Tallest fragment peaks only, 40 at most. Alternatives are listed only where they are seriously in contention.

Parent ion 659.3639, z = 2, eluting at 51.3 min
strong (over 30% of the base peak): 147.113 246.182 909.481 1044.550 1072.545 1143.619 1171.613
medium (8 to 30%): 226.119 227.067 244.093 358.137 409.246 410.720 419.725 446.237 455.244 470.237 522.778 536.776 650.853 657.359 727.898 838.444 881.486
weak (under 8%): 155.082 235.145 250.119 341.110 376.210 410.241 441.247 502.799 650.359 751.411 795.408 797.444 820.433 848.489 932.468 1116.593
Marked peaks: b10 (1072.55) | b9 (909.48) | y1 (147.11) | a10 (1044.55) | a11 (1143.62) | y2 (246.18) | b11 (1171.61) | b9^2 (455.24) | a9 (881.49) | b9-H2O^2 (446.24) | b8^2 (419.73) | b8 (838.44) | b10^2 (536.78) | y3 (409.25) | b8-H2O^2 (410.72) | b4 (470.24) | parent-NH3^2 (650.85) | y8 (848.49) | b7 (751.41) | parent-H2O^2 (650.36) | y9^2 (502.80) | b7^2 (376.21) | b8-H2O (820.43)
Peptide: PTDRPLASAYVK
ID confidence: 0.99
PTMs: none; Monoisotopic mass: 1316.7089 Da; Intensity explained: 79%; Bonds covered: 7 of 11; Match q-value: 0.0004; From protein: Vitellogenin 7 precursor (vtg7, A3KMS4); Protein positions: 721-732; Neutral mass: 1316.713 Da

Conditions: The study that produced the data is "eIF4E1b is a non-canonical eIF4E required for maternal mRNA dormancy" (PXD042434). The sample originates from Danio rerio. The digest was prepared with trypsin. Ions fragmented via HCD.